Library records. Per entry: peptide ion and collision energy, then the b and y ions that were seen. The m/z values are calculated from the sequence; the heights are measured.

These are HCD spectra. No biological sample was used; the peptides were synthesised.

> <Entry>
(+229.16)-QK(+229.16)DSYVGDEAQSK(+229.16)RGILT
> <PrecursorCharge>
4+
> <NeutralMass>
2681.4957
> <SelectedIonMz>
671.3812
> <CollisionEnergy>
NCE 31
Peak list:
415.760 999 b3 2+
666.396 375 y10 2+
676.367 375 b8 2+
601.875 250 y9 2+
740.888 125 b9 2+
927.002 125 y15 2+
//

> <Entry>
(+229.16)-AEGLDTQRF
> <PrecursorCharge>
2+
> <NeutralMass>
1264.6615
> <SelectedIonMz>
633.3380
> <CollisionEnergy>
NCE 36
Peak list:
715.382 999 b5
551.294 819 y4
600.355 220 b4
550.799 200 b8 2+
430.250 180 b2
836.426 180 y7
487.271 160 b3
816.430 160 b6
301.207 130 b1
944.489 120 b7
965.469 120 y8
166.086 40 y1
322.187 40 y2
450.246 40 y3
666.321 40 y5
779.405 20 y6
//

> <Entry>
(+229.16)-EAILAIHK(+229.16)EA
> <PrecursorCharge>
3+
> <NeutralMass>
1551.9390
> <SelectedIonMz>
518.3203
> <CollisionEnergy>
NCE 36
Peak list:
727.455 999 b5
576.355 699 y3
656.418 629 b4
357.211 589 y4 2+
543.334 589 b3
713.414 539 y4
840.539 320 b6
430.250 200 b2
489.303 160 b7 2+
413.753 100 y5 2+
826.498 80 y5
359.213 50 b1
897.536 50 y6
449.271 30 y6 2+
505.813 20 y7 2+
597.874 10 y9 2+
1010.620 10 y7
//

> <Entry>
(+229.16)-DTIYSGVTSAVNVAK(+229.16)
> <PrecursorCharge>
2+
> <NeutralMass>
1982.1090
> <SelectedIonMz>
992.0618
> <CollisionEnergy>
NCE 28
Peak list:
559.329 999 b3
447.313 919 y2
722.392 789 b4
376.276 739 y1
965.514 609 b7
660.424 559 y4
345.197 539 b1
1018.609 539 y8
446.245 509 b2
1261.731 509 y11
809.424 440 b5
1424.795 430 y12
866.446 300 b6
917.562 300 y7
1066.562 290 b8
546.381 260 y3
1174.699 260 y10
1323.699 260 b11
830.530 240 y6
1224.631 200 b10
1437.742 200 b12
759.493 180 y5
1117.678 160 y9
1153.594 130 b9
1607.848 130 b14
//

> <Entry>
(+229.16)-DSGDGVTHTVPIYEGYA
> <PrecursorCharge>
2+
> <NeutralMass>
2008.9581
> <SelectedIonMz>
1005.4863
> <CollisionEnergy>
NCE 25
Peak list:
812.383 999 y7
1198.590 729 b10
850.920 400 b14 2+
599.799 370 b10 2+
704.867 330 b12 2+
879.431 280 b15 2+
960.962 270 b16 2+
604.278 240 b4
786.399 220 b13 2+
1099.522 210 b9
550.265 170 b9 2+
998.474 150 b8
602.246 140 y5
760.367 140 b6
861.415 130 b7
648.325 110 b11 2+
345.197 80 b1
911.451 80 y8
499.741 50 b8 2+
761.365 50 y14 2+
1408.727 50 b12
310.140 30 y3
439.182 30 y4
1012.499 30 y9
1250.605 30 y11
1406.695 30 y13
253.118 20 y2
661.299 20 b5
1149.557 20 y10
432.229 10 b2
//

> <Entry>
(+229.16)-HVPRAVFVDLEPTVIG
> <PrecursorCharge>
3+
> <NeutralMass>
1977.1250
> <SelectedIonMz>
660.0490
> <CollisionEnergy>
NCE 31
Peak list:
746.927 999 b11 2+
845.978 310 b13 2+
625.864 230 b9 2+
682.406 180 b10 2+
189.123 160 y2
895.512 140 b14 2+
795.454 40 b12 2+
1492.847 40 b11
568.351 30 b8 2+
466.298 20 b2
486.292 20 y5
367.229 10 b1
1250.721 10 b9
//